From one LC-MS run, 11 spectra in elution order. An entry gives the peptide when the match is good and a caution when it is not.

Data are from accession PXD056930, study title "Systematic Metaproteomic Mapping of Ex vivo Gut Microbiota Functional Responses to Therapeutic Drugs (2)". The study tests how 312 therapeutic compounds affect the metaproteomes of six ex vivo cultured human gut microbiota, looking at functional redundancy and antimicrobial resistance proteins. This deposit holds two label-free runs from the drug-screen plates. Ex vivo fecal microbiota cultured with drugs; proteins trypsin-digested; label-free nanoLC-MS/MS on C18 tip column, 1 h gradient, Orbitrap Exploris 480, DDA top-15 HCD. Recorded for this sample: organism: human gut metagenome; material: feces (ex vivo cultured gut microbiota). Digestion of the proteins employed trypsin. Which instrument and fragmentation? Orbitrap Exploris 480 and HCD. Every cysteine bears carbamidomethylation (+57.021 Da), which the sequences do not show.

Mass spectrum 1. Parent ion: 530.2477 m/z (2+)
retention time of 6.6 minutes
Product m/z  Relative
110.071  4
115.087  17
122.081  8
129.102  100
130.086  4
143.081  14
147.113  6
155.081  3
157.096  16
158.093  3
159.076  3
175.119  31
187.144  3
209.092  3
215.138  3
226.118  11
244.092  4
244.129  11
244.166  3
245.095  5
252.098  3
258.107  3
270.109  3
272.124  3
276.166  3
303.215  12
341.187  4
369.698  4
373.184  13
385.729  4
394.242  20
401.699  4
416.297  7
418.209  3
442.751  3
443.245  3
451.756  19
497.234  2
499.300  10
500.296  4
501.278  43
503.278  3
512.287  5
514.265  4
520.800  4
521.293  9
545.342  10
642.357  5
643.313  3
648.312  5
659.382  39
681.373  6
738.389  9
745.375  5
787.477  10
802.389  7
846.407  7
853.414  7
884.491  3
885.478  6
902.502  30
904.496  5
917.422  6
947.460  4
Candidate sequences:
- AADGPM[+15.9949]PQTR	almost certain
Elemental formula: C42H70N14O16S | Theoretical neutral mass: 1058.4815 Da | Precursor error: -0.6 ppm | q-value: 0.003 | Observed mass: 1058.481 Da
Explained peaks:
501.278  y4
175.119  y1
115.087  a2
143.081  b2
373.184  y6 2+
738.389  y7-CH4SO
802.389  y7
853.414  y8-CH4SO
917.422  y8
648.312  y5
745.375  y6
401.699  y7 2+
369.698  y7-CH4SO 2+
244.092  int. ADG
341.187  y6-CH4SO 2+
258.107  b3
276.166  y2
158.093  y1-NH3
270.109  int. DGP

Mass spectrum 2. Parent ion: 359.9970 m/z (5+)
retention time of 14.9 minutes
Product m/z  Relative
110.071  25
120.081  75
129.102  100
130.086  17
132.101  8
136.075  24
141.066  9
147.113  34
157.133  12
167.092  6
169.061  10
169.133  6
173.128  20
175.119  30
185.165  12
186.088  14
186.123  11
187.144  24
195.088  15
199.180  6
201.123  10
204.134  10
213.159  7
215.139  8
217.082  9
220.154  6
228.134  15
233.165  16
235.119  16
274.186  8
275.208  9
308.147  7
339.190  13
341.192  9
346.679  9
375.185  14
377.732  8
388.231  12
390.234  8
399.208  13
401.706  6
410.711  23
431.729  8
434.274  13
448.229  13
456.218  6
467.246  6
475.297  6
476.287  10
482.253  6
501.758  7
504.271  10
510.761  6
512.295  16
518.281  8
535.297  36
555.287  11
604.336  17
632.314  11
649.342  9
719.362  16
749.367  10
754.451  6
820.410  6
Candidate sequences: none found
Observed mass: 1794.949 Da

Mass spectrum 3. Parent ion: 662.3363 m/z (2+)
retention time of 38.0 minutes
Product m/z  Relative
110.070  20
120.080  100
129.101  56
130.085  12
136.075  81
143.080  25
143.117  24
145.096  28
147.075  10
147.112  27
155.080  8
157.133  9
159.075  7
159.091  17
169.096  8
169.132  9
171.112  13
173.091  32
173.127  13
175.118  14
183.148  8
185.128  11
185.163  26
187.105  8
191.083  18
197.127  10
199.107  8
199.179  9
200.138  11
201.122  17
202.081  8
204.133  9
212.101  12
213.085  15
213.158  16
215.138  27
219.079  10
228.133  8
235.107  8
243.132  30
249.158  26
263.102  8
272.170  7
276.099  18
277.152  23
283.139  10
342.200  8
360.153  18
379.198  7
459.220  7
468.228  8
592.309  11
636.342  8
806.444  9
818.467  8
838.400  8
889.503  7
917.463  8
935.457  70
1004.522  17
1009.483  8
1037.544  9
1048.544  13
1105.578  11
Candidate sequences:
- SMGIETLGGVMTK	highly likely
Elemental formula: C55H98N14O19S2 | Theoretical neutral mass: 1322.6574 Da | Precursor error: +0.5 ppm | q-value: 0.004 | Observed mass: 1322.658 Da
Explained peaks:
129.101  y1-H2O
147.112  y1
276.099  b3
191.083  a2
130.085  y1-NH3
1105.578  y11
592.309  y6
219.079  b2
806.444  y8
917.463  y9-H2O
379.198  y3

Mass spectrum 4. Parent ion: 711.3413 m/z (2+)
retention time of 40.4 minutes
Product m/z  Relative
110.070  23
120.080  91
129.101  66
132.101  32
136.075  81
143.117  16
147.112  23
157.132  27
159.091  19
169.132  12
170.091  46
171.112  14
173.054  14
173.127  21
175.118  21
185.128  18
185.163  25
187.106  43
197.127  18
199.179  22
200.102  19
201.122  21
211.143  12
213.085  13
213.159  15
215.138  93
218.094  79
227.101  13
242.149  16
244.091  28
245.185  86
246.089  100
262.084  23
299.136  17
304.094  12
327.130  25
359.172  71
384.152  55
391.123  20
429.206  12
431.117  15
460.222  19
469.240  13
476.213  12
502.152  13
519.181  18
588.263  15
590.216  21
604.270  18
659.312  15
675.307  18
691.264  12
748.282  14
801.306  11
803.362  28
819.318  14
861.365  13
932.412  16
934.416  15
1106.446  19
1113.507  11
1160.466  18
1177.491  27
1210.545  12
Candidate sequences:
- NM[+15.9949]ITGAAQMDGAIL	more likely than not
- NMITGAAQM[+15.9949]DGAIL	less likely
The site of the modification is ambiguous.
Observed mass: 1420.668 Da
Explained peaks, taking the likeliest candidate:
245.185  y2
132.101  y1
803.362  b8
1177.491  b12
262.084  b2
1106.446  b11
1160.466  b12-NH3
675.307  b7
604.270  b6
934.416  b9
469.240  b5-CH4SO
476.213  b4

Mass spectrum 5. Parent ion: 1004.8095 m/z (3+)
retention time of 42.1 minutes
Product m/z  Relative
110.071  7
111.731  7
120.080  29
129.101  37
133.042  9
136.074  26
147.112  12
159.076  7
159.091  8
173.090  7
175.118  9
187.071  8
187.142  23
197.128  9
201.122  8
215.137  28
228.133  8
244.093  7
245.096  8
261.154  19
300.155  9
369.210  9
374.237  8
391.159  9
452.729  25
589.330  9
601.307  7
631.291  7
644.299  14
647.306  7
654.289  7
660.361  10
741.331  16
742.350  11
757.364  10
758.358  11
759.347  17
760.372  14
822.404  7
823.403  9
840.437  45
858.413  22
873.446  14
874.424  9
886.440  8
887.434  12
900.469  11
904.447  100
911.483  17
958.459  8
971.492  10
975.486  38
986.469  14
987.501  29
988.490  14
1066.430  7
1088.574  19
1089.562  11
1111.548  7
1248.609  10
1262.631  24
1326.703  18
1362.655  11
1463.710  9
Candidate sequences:
- TLTAEDQVISAASCTTNCLAPM[+15.9949]ANTLNK at M+1	highly likely
Elemental formula: C122H207N35O47S3 | Theoretical neutral mass: 3010.4046 Da | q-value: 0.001 | Observed mass: 3011.407 Da (M+1 peak)
Explained peaks:
904.447  y8
975.486  y9
129.101  y1-H2O
215.137  b2
452.729  y8 2+
187.142  a2
858.413  b8
1088.574  y10
261.154  y2
759.347  b7
911.483  y9-CH4SO
741.331  b7-H2O
644.299  int. PM[+15.9949]ANTL
887.434  y8-NH3
147.112  y1
1362.655  y12
1248.609  y11
660.361  y6
971.492  b9
133.042  imm C(cam)
589.330  y5
197.128  b2-H2O
369.210  b4-H2O
201.122  int. IS
958.459  y9-NH3
228.133  int. QV
374.237  y3
886.440  y8-H2O
245.096  int. PM[+15.9949]
173.090  int. TA
631.291  b6
159.076  int. SA
244.093  int. DQ
1111.548  b11-H2O

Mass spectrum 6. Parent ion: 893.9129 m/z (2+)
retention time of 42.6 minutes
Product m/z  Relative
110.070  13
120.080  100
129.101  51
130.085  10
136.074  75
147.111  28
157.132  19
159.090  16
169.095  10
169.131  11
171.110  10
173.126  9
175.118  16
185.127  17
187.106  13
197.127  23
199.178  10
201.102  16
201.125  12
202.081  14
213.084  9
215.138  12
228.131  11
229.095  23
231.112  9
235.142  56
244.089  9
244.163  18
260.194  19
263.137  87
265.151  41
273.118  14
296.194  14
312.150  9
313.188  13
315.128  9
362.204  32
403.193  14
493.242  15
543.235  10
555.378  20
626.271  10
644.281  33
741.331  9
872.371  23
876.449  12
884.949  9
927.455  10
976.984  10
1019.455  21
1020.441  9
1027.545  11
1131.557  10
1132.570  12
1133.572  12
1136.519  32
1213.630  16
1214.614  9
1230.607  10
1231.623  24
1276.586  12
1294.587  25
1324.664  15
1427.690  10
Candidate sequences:
- YVVMSAPSKDDTPMFV	about even
Observed mass: 1785.811 Da
Explained peaks:
120.080  imm F
263.137  b2
136.074  imm Y
235.142  a2
265.151  y2
644.281  int. PSKDDT
1136.519  y10
362.204  b3
1294.587  b12
493.242  b4
1276.586  b12-H2O
543.235  int. PSKDD

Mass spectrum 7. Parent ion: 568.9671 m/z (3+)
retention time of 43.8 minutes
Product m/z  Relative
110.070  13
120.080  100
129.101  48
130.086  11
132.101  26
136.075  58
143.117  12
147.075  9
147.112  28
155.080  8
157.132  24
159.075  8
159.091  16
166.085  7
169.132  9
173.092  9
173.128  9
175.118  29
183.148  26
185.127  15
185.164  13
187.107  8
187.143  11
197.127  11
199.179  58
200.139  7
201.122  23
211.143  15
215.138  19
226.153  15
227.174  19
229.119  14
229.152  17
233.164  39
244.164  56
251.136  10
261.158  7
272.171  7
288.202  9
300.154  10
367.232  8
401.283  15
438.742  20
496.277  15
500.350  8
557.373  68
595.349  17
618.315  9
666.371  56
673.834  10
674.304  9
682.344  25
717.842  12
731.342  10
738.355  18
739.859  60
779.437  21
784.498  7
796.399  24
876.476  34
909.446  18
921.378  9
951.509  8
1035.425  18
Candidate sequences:
- LLDQGEAGDNVGLLLR + a sodium ion in place of a proton (+21.982 Da) (site open)	highly likely
Observed mass: 1703.879 Da
Explained peaks:
739.859  y14 2+
199.179  a2
175.118  y1
682.344  y13 2+
796.399  y15 2+
227.174  b2
1035.425  b10
401.283  y3
673.834  y13-NH3 2+
731.342  y14-NH3 2+
921.378  b9
288.202  y2
618.315  y12 2+
784.498  y7

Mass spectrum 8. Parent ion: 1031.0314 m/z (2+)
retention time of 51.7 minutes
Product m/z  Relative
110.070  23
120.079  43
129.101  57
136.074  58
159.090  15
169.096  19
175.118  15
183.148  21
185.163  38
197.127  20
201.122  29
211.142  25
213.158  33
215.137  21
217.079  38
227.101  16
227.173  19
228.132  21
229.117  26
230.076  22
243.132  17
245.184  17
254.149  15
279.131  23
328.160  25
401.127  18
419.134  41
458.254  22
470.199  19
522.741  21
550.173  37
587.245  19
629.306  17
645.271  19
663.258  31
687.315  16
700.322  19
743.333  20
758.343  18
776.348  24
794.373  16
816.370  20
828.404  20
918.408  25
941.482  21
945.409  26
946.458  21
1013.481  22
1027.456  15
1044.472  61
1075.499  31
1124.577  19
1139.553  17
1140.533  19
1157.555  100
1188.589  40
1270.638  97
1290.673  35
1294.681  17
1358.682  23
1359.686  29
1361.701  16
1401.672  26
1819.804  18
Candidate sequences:
- VINDNFGIIEGLM[+15.9949]TTVHAT	more likely than not
Observed mass: 2060.048 Da
Explained peaks:
120.079  imm F
1188.589  y11
185.163  a2
213.158  b2
1075.499  y10
1359.686  y13 M+1
328.160  y3
776.348  y7
110.070  imm H
1358.682  y13
946.458  y9
743.333  b7-NH3
1124.577  y11-CH4SO
758.343  y7-H2O
1294.681  y13-CH4SO

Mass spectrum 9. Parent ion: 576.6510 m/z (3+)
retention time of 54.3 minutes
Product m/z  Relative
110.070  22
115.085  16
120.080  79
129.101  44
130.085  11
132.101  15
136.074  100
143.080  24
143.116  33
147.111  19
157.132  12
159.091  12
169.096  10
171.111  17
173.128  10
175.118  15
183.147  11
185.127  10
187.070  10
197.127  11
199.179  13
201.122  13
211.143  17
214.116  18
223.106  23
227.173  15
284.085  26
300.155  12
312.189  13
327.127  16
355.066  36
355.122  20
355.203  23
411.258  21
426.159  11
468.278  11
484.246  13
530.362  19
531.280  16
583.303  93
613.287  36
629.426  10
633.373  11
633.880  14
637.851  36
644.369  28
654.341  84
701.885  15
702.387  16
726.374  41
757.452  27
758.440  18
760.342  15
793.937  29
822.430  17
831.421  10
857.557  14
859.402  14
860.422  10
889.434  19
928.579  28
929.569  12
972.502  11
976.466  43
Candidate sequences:
- EGDAAQQVADLVAALKK at M+1	highly likely
Elemental formula: C74H127N21O26 | Theoretical neutral mass: 1725.9261 Da | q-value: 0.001 | Observed mass: 1726.931 Da (M+1 peak)
Explained peaks:
129.101  y1-H2O
928.579  y9
284.085  b3-H2O
355.122  b4-H2O
147.111  y1
530.362  y5
633.880  y12-NH3 2+
857.557  y8
426.159  b5-H2O
130.085  y1-NH3
633.373  y12-H2O 2+
629.426  y6
187.070  b2

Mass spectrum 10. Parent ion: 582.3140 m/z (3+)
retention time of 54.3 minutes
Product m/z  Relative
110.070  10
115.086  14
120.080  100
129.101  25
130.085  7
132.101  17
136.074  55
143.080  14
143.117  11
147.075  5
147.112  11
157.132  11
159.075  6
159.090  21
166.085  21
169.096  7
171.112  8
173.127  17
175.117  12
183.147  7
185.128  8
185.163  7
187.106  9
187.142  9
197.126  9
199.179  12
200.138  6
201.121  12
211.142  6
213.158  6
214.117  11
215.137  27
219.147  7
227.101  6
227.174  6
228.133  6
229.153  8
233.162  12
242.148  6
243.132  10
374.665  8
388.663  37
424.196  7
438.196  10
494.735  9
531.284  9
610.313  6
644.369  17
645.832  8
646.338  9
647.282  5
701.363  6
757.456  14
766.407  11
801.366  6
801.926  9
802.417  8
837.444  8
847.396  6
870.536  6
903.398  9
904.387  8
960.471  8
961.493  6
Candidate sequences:
- AAALQPGEVLLLENLR with a calcium ion in place of two protons (+37.947 Da) (unlocalised)	highly likely
Observed mass: 1743.920 Da
Explained peaks:
644.369  y5
143.080  b2
757.456  y6
115.086  a2
175.117  y1
214.117  b3
766.407  y13 2+
801.926  y14 2+
531.284  y4
646.338  y11 2+ M+1
645.832  y11 2+
837.444  y15 2+
870.536  y7

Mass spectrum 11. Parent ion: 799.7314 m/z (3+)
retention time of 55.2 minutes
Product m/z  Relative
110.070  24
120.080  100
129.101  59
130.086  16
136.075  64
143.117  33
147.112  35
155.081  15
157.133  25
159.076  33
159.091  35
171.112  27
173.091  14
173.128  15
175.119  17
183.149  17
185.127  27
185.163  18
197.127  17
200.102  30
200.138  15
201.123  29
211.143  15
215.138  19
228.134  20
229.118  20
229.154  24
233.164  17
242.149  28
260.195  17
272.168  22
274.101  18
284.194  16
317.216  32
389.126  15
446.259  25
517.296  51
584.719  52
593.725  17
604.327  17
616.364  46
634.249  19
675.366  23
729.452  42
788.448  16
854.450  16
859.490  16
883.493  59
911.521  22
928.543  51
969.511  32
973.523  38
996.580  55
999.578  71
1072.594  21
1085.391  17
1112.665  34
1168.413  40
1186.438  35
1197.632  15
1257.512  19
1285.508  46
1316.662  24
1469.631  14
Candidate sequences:
- TGDDAGDGTTTATVLAQAIVAEGLK plus a sodium ion in place of a proton (+21.982 Da), site not determined	highly likely
Observed mass: 2396.172 Da
Explained peaks:
999.578  y10
129.101  y1-H2O
517.296  y5
928.543  y9
616.364  y6
1285.508  b14
729.452  y7
147.112  y1
1186.438  b13
1112.665  y11
159.076  b2
969.511  y20 2+
317.216  y3
446.259  y4
911.521  y9-NH3
1257.512  a14
274.101  b3
1085.391  b12
260.195  y2
284.194  int. VLA
130.086  y1-NH3
389.126  b4
1469.631  b16